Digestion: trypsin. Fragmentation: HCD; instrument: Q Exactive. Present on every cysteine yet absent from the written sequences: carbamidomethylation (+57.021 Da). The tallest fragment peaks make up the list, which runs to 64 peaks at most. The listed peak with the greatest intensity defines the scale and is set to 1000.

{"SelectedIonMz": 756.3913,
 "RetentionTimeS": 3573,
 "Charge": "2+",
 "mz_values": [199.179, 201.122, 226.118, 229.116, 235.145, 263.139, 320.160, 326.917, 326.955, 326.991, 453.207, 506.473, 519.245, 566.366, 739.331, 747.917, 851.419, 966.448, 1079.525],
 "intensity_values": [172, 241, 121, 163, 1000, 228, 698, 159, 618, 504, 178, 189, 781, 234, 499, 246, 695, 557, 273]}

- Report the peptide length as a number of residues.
  13 amino acid residues.

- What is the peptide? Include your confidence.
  {"YVGLIDGLIDYDR": 0.99}

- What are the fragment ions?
  * 453.207 = y3
* 851.419 = y7
* 966.448 = y8
* 1079.525 = y9
* 263.139 = b2
* 320.160 = b3
* 235.145 = a2
* 201.122 = internal-ID-CO
* 229.116 = internal-ID

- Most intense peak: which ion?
  m/z: 235.145 | Ion: a2 | Description: the first 2 residues (YV), charge 1+, minus CO